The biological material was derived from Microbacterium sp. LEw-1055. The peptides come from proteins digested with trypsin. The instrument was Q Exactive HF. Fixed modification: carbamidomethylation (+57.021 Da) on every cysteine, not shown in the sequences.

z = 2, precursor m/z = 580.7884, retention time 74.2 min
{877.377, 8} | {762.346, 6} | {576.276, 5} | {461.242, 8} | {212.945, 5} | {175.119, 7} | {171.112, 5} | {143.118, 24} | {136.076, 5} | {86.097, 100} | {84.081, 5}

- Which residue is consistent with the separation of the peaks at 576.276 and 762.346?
  Between the peaks lies a gap of 186.070, matching tryptophan (W), for which the residue mass is 186.079.

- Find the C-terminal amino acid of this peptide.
  That is arginine (R).

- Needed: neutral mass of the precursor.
  Using (m/z − 1.00728) × 2, the mass is 1159.562 Da.

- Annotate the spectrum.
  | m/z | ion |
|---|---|
| 175.119 | y1 |
| 461.242 | y4 |
| 576.276 | y5 |
| 762.346 | y6 |
| 877.377 | y7 |
| 171.112 | b2 |
| 143.118 | a2 |
| 86.097 | immonium L/I |

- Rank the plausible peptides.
  GLIDWDATNR
Conf.: 0.99
Other candidates: none in contention

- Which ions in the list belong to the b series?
  b2.